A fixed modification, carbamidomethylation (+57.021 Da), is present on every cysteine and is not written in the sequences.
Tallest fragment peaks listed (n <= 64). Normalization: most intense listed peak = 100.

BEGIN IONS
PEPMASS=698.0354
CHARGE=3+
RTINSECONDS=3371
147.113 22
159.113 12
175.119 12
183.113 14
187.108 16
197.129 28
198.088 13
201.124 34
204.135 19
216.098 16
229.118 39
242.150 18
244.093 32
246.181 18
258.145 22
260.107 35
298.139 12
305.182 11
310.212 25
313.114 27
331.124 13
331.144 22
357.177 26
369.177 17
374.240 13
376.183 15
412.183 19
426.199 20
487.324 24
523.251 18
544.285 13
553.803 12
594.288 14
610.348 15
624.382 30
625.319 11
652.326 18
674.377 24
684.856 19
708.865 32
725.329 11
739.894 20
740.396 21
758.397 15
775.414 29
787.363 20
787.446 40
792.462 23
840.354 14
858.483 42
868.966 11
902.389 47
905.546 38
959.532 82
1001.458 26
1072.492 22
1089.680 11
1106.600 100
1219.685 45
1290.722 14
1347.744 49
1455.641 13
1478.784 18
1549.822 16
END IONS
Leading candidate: IDQSVAMGALFTAYHLQVK
Chance of being right: 0.99
Modified residues: none
Chemical formula: C95H150N24O27S
Mass error: +1.0 ppm
Share of listed intensity explained: 64%
Bonds covered: 16 of 18
Species: Cupriavidus necator
Measured neutral mass: 2091.084 Da
Peaks accounted for:
- y9, 1106.600
- y8, 959.532
- y12, 1347.744
- y10, 1219.685
- y7, 858.483
- y6, 787.446
- b2, 229.118
- int AMG, 260.107
- a2, 201.124
- int DQ, 244.093
- y5, 624.382
- y14²⁺, 775.414
- int DQS-H2O, 313.114
- b3, 357.177
- y12²⁺, 674.377
- y4, 487.324
- y1, 147.113
- int SVA, 258.145
- int AMGA, 331.144
- y13²⁺ isotope, 740.396
- b4-H2O, 426.199
- y13²⁺, 739.894
- int LQ, 242.150
- y2, 246.181
- y13, 1478.784
- y14, 1549.822
- int QS, 216.098
- int SV, 187.108
- y10²⁺, 610.348
- y11, 1290.722
- int DQS, 331.124
- int QS-H2O, 198.088
- y3, 374.240
- y9²⁺, 553.803
- int SV-CO, 159.113

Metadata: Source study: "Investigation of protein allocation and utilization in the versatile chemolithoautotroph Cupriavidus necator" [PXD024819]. This sample is of Cupriavidus necator H16 origin. Conditions of this sample: strain: H16 (DSM 428); genome: GCA_000009285.2; material: whole cells; setting: chemostat steady state; medium: minimal medium, ammonium limitation (fructose carbon source); dilution rate: 0.25 per hour. Peptides were generated by digestion with trypsin. The measurements used Q Exactive HF as the mass spectrometer and HCD for fragmentation.